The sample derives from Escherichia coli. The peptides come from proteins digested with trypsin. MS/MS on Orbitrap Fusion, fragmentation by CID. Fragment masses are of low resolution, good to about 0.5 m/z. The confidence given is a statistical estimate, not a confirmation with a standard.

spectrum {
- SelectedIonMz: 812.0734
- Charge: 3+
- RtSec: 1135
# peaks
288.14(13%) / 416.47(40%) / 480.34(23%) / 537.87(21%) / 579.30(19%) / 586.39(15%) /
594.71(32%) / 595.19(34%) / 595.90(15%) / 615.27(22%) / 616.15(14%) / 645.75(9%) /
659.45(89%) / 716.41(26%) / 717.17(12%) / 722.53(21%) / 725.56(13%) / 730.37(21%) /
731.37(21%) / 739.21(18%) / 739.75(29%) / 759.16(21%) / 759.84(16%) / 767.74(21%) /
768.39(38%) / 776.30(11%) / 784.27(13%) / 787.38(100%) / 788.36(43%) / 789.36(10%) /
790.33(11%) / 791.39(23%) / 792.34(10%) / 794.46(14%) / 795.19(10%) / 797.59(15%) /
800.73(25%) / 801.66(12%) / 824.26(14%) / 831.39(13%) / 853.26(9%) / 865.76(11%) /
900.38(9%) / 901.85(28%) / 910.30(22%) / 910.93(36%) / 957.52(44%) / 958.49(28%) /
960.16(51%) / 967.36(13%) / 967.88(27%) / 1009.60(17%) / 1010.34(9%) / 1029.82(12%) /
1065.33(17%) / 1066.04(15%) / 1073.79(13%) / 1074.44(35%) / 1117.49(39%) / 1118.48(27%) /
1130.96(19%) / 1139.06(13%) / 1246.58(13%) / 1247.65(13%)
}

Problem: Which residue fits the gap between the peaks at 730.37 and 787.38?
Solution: The gap comes to 57.01. The residue that fits is glycine (G), residue mass 57.02.

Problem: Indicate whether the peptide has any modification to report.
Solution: Yes; a TMT 6/10/11-plex tag on the N-terminus and carbamidomethylation on C10.

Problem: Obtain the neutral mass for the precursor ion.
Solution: In daltons, 2433.198, from (m/z − 1.00728) × 3.

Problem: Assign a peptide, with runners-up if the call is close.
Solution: [TMT6plex]-LHVHDENNEC[Carbamidomethyl]GIGDVVEIR - 99%

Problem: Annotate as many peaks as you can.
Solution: 787.38 = y7, 659.45 = b9^2, 960.16 = b15^2, 957.52 = y9, 788.36 = y7 iso1, 416.47 = b5^2, 1117.49 = y10, 1074.44 = b7 or b17^2, 595.19 = b8^2, 739.75 = b10^2, 958.49 = y9 iso1, 1118.48 = y10 iso1, 716.41 = b4, 480.34 = b2, 615.27 = y5, 910.30 = b14^2, 537.87 = b7^2, 730.37 = y6, 767.74 = b11^2, 579.30 = b3, 1130.96 = b18^2, 1009.60 = b16^2, 824.26 = b12^2, 1246.58 = y11, 288.14 = y2, 831.39 = b5, 1247.65 = y11 iso1, 900.38 = y8

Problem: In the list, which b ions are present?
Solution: b2, b3, b4, b5, b7, b8, b9, b10, b11, b12, b14, b15, b16 and b18.